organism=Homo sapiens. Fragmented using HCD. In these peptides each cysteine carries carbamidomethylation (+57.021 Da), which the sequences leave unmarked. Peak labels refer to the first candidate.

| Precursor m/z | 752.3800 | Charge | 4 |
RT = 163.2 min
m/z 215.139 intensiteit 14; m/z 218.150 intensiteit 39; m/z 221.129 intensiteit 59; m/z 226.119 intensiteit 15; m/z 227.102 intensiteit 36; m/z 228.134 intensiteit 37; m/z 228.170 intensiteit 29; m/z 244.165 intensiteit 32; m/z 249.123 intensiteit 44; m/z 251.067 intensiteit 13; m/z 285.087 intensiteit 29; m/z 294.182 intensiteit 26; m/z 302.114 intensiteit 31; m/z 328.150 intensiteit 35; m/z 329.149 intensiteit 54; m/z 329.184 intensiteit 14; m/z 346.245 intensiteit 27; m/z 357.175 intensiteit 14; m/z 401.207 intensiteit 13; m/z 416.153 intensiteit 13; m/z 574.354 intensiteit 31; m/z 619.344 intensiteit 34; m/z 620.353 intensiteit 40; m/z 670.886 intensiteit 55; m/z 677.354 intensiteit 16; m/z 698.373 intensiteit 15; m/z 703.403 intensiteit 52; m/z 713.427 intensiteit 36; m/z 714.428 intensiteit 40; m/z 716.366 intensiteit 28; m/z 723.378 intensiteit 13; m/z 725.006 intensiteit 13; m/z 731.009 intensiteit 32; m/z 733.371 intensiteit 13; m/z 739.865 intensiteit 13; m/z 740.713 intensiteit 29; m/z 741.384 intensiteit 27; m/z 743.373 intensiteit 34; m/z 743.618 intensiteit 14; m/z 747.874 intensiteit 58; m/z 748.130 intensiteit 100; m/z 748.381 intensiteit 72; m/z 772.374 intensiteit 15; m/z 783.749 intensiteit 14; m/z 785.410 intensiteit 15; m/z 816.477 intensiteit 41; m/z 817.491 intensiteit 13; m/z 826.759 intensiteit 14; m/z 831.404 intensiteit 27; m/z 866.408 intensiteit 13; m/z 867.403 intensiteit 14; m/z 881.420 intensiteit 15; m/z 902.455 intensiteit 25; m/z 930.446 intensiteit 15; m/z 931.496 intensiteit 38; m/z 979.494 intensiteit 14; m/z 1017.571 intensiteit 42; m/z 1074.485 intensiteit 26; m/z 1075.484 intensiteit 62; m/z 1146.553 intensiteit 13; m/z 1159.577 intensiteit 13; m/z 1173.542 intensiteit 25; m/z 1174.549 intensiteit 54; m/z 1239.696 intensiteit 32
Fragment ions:
precursor-NH3++++ 13C 748.130
precursor-NH3++++ 13C2 748.381
precursor-NH3++++ 747.874
y6+ 703.403
y7+ 816.477
y2+ 218.150
y8+ 931.496
b2+ 302.114
y5+ 574.354
y19+++ 740.713
y3+ 346.245
b15++ 930.446
b3+ 416.153
Peptide candidates:
#1 WDNLEKETEGLRQEMSKDLEEVKAK with an M+1 precursor (confidence 90%)
PTMs: none
Monoisotopic mass: 3004.4812 Da
Organism: Homo sapiens
Precursor neutral mass: 3005.491 Da (M+1 peak)